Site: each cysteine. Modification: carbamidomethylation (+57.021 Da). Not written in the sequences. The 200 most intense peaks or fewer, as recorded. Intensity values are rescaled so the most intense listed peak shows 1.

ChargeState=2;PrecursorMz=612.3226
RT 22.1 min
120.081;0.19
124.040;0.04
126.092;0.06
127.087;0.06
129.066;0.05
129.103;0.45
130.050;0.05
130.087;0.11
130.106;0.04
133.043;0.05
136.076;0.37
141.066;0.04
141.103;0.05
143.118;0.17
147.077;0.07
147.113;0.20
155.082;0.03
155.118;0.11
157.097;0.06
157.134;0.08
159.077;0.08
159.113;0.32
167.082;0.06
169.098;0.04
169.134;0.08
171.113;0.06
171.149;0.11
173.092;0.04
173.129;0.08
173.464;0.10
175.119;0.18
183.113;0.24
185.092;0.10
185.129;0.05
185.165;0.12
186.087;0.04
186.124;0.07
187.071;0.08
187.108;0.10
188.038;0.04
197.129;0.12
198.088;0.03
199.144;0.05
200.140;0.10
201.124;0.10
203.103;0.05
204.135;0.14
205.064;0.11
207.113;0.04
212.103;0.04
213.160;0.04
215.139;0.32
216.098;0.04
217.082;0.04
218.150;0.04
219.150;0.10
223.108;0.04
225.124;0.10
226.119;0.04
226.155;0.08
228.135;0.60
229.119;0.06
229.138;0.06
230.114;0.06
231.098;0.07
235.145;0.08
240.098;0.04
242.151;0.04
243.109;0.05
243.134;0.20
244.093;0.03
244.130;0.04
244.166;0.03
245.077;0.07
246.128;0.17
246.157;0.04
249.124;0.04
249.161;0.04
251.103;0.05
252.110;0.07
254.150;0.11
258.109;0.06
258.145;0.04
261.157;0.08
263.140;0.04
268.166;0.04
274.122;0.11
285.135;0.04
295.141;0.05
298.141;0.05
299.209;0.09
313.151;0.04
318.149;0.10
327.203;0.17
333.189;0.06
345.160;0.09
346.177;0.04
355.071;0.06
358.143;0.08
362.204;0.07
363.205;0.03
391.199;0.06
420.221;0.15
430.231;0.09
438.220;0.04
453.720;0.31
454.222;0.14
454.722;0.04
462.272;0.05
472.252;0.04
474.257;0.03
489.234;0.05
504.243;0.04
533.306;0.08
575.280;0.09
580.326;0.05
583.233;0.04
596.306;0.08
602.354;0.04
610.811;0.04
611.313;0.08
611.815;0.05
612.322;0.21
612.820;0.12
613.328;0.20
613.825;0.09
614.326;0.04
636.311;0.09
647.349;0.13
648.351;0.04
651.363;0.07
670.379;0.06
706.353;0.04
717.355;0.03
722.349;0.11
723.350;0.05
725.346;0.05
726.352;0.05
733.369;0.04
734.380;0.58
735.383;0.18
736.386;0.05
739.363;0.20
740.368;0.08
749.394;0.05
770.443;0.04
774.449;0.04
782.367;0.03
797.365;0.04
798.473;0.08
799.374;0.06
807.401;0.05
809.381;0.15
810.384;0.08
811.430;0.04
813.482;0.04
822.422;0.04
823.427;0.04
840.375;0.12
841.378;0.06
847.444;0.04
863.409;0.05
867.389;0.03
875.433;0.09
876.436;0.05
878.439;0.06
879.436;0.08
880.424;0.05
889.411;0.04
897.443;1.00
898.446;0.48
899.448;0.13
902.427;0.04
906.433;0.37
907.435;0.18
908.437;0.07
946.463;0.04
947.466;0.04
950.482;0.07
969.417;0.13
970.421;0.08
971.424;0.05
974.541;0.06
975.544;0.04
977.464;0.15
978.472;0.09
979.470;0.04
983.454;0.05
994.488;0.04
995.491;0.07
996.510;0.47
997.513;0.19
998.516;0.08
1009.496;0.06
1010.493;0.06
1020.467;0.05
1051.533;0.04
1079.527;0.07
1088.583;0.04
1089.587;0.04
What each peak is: 175.119 is y1+ | 246.157 is y2+ | 333.189 is y3+ | 420.221 is y4+ | 533.306 is y5+ | 647.349 is y6+ | 734.380 is y7+ | 897.443 is y8+ | 996.510 is y9+ | 129.066 is b2+ | 228.135 is b3+ | 327.203 is b4+ | 717.355 is y7-NH3+ | 879.436 is y8-H2O+ | 880.424 is y8-NH3+ | 472.252 is b5-H2O+ | 200.140 is a3+ | 299.209 is a4+ | 612.322 is parent++ | 136.076 is imm(Y) | 229.138 is b3+ 13C | 612.820 is parent++ 13C | 648.351 is y6+ 13C | 735.383 is y7+ 13C | 736.386 is y7+ 13C2 | 898.446 is y8+ 13C | 899.448 is y8+ 13C2 | 997.513 is y9+ 13C | 998.516 is y9+ 13C2
Candidate: GAVVYSNLSSAR, near certain
PTMs: none | Precursor mass error: +0.0 ppm | Share of listed intensity explained: 31% | Bond coverage: 10 of 11 | Order not shown by the fragments: G1-A2

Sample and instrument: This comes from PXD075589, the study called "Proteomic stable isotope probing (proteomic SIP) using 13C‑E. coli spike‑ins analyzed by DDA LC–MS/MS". Conditions of this sample: organism: mouse gut microbiome with Escherichia coli spike-in; material: feces peptides spiked with E. coli peptides; treatment: 13C-labeled E. coli peptide spike-in; dose: 2 atom% 13C. The proteins were cleaved with trypsin. The peptide ions were fragmented by HCD; the mass spectrometer was Orbitrap Fusion.